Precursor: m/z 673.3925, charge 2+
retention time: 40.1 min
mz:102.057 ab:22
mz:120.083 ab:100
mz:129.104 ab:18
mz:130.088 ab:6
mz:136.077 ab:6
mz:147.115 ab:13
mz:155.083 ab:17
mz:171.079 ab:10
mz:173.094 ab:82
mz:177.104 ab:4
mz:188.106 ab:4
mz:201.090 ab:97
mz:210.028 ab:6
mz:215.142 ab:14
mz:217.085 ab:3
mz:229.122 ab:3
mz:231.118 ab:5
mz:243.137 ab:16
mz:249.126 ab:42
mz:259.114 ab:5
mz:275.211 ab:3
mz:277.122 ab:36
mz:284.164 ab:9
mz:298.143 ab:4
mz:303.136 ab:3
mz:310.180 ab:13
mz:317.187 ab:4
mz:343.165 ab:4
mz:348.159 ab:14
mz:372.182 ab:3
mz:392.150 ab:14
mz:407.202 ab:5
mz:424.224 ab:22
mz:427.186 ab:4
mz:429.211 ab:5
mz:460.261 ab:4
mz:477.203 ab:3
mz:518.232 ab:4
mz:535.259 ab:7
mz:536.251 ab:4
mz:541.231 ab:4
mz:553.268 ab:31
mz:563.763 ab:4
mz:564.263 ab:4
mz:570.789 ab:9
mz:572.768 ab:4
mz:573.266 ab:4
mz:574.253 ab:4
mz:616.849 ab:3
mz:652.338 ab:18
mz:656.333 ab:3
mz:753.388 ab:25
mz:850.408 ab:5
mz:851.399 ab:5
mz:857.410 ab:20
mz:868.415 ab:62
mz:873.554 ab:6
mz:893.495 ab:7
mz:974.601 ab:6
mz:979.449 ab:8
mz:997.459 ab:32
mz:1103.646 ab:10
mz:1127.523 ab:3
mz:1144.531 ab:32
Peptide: IEETSLAEVVKK
ID confidence: 0.90
Theoretical neutral mass: 1344.7500 Da | Precursor mass error: +15.1 ppm | Bonds covered: 6 of 11 | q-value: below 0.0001 | Organism: Leuconostoc gelidum | Precursor neutral mass: 1344.770 Da | Residues the ladder does not order: S5-V10
Peak labels: Imm-E 102.057 | y1-18 129.104 | y1-17 130.088 | y1 147.115 | a2 215.142 | b2 243.137 | y2 275.211 | b3 372.182 | y11^2 616.849 | y8 873.554 | y9 974.601 | y10 1103.646
Probable second peptide in the scan: AEFEDTVENYK (2+, m/z 672.81): b2 201.090 | y2 310.180 | b3 348.159 | y3 424.224 | b4 477.203 | y4 553.268 | y5 652.338 | y6 753.388 | y7 868.415 | y8 997.459 | y9 1144.531

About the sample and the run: Sample conditions: material: bacterial cells; medium: meat simulation medium; time: exponential growth phase. Protein cleavage by trypsin. Spectra were acquired by HCD fragmentation; the instrument was Q Exactive HF-X.